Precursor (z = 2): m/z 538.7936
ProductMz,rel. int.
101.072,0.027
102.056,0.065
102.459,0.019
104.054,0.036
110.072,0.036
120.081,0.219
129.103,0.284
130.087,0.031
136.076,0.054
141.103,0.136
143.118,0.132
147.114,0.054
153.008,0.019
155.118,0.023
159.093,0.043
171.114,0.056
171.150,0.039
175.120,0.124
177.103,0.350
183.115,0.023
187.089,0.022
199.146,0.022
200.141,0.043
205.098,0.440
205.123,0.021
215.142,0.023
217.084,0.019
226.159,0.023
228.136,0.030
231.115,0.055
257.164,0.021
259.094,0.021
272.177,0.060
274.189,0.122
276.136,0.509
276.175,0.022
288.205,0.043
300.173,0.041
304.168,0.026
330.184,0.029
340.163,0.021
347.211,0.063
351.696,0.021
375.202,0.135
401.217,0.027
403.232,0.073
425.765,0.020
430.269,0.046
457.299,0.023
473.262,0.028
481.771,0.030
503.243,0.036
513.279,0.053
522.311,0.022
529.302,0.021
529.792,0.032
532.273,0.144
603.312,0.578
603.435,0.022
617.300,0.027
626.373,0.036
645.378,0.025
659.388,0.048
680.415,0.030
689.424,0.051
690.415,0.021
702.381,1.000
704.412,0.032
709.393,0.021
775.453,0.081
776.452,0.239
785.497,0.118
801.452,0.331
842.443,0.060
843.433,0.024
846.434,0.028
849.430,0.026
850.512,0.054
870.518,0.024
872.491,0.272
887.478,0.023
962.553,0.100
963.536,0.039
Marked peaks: 702.381 = y6, 603.312 = y5, 276.136 = b3, 205.098 = b2, 177.103 = a2, 801.452 = y7, 872.491 = y8, 120.081 = imm. F, 532.273 = y4, 375.202 = b4, 143.118 = internal AV-CO, 175.120 = y1, 274.189 = y2, 403.232 = y3, 102.056 = imm. E, 347.211 = a4, 171.114 = internal AV, 171.150 = internal VV-CO, 529.792 = p-H2O²⁺, 187.089 = b2-H2O, 199.146 = internal VV, 259.094 = internal EE, 351.696 = y6²⁺, 257.164 = y2-NH3
First choice: GFAVVAEEVR
Conf.: 0.99
Lower-ranked matches: none in contention
Molecular formula: C48H77N13O15 | Error: +6.0 ppm | Intensity explained: 64% | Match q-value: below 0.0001 | Source protein: Methyl-accepting chemotaxis (MCP) signaling domain protein (DEACI_0269, A0A8S0VVJ5) | Protein positions: 426-435 | Organism: Acididesulfobacillus acetoxydans | Order taken from the database: G1-F2

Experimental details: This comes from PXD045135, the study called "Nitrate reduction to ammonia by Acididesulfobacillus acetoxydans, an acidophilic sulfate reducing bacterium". Sample origin: Acididesulfobacillus acetoxydans. Sample conditions: strain: DSM 29876; material: cells; medium: anoxic basal medium with glycerol and yeast extract; time: mid-exponential phase; treatment: nitrate as electron acceptor (20 mM nitrate). Digested with trypsin. Setup: Orbitrap Exploris 480, HCD.